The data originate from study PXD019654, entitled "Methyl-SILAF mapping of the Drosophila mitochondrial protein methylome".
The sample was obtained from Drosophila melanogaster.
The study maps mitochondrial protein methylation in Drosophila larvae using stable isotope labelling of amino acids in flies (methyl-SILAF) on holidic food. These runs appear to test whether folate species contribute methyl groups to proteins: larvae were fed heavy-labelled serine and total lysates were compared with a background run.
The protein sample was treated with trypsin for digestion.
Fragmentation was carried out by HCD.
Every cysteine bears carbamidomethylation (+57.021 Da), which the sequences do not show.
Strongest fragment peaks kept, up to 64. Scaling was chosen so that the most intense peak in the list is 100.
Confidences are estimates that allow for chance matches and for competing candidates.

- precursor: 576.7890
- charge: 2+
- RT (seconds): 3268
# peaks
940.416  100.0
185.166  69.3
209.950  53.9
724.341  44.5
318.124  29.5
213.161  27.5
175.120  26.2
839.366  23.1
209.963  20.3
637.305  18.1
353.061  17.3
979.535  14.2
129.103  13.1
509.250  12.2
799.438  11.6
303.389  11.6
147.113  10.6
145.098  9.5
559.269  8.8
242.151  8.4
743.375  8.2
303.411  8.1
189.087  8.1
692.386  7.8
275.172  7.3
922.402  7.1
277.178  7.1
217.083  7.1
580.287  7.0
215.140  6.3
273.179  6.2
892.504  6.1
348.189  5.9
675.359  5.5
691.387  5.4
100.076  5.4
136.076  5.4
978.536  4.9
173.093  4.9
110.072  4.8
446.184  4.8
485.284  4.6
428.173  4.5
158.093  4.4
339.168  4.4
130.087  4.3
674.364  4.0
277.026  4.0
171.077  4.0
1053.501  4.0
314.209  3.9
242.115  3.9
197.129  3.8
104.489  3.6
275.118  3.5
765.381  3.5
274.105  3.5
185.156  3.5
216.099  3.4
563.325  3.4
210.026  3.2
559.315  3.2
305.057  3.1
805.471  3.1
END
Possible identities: {"VITDSGAGGGYR": "99%"}
Mods: none | Chemical formula: C48H77N15O18 | Error: +5.5 ppm | Matched intensity: 51% | Bond coverage: 8 of 11 | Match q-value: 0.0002 | Order taken from the database: G8-Y11
Ions assigned: 136.076: immonium Y; 158.093: y1-NH3+; 175.120: y1+; 185.166: a2+; 189.087: int(TD-CO); 197.129: int(IT-H2O); 213.161: b2+; 215.140: int(IT); 216.099: int(SGA); 217.083: int(TD); 314.209: b3+; 509.250: y5+; 580.287: y6+; 637.305: y7+; 724.341: y8+; 839.366: y9+; 922.402: y10-H2O+; 940.416: y10+; 1053.501: y11+